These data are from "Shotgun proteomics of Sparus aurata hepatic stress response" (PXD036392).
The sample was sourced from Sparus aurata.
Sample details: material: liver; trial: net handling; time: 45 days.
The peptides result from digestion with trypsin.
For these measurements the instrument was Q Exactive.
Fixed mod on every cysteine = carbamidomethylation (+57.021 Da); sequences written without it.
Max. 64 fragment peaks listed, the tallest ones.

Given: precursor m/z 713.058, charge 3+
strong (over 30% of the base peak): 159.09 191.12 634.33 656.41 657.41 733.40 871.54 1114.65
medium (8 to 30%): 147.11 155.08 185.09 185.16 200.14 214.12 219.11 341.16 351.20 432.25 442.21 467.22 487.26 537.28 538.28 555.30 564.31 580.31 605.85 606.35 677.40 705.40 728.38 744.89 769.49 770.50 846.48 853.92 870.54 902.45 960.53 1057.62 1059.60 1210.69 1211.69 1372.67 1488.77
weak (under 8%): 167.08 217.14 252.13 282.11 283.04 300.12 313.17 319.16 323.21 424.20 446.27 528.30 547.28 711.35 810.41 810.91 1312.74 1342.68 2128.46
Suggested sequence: LMQQAGVPPGVVNIVFGTGPR
How sure: high, 90%
Mods: none
Calculated monoisotopic mass: 2136.1514 Da
Cleavages seen: 8 of 20
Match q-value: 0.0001
Source protein: 2-aminomuconic semialdehyde dehydrogenase (ALDH8A1, A0A671W9X5)
Residues: 194-214
Observed mass: 2136.152 Da
Order not shown by the fragments: L1-V7, P9-V11, G17-R21
Annotation: y5+ 487.26, y6+ 634.33, y7+ 733.40, y8+ 846.48, y9+ 960.53, y10+ 1059.60, y13+ 1312.74, y14++ 705.40, b7+ 728.38, b7-NH3+ 711.35, a2+ 217.14
Probable co-eluting peptide: LVPGWTLPITIGR/2 at m/z 711.93, with y4+ 446.27, y6+ 656.41, y7+ 769.49, y8+ 870.54, y11+ 1210.69